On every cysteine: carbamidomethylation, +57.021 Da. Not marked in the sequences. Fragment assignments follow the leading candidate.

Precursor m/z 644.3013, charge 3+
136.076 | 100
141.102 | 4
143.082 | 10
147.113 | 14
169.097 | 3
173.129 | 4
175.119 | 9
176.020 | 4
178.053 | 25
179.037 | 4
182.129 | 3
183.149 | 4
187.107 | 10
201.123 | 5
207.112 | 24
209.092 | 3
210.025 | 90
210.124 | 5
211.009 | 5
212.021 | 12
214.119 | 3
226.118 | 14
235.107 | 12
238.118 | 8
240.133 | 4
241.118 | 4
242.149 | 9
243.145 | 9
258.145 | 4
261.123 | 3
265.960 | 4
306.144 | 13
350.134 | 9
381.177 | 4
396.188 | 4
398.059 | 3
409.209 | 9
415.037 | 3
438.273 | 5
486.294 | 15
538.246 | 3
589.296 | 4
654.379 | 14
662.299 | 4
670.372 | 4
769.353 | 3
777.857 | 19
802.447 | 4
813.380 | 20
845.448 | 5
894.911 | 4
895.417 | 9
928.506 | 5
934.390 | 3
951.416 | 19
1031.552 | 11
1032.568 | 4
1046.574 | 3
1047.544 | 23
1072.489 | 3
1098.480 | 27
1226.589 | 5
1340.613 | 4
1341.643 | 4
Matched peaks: y1 +K 147.113, y3 +FD 409.209, y4 +E 538.246, y8 951.416, y9 +F 1098.480, y10 +K 1226.589, y11 +N 1340.613, y13(2+) +DV 777.857, y14(2+) +A 813.380, y15(2+) +Y 894.911, b2 +AA 143.082, b3 +Y 306.144, y8-NH3 934.390, y11-NH3(2+) 662.299, y13-NH3(2+) 769.353, internal-YAD 350.134, Imm-Y 136.076
Assignment: AAYADVNKFGNNQEFDK 0.99
Mods: none
Theoretical neutral mass: 1929.8857 Da
Precursor mass error: -1.9 ppm
Matched intensity: 39%
Bonds covered: 10 of 16
Protein: Signal recognition particle subunit SRP72 (Srp72, Q5BHY9)
Position in protein: 14-30
Species: Drosophila melanogaster
Neutral mass: 1929.882 Da

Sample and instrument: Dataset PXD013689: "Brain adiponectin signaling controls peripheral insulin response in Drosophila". The specimen is from Drosophila melanogaster. Anti-Myc µMACS immunoprecipitation from whole larval lysate, SDS elution, trypsin digestion, nanoLC-MS/MS on EASY-nLC 1000 with Q Exactive Plus; Mascot/Proline identification, spectral-count quantification with an edgeR negative-binomial test. Conditions of this sample: material: whole larvae lysate; extract: anti-Myc immunoprecipitation. The digestion used trypsin.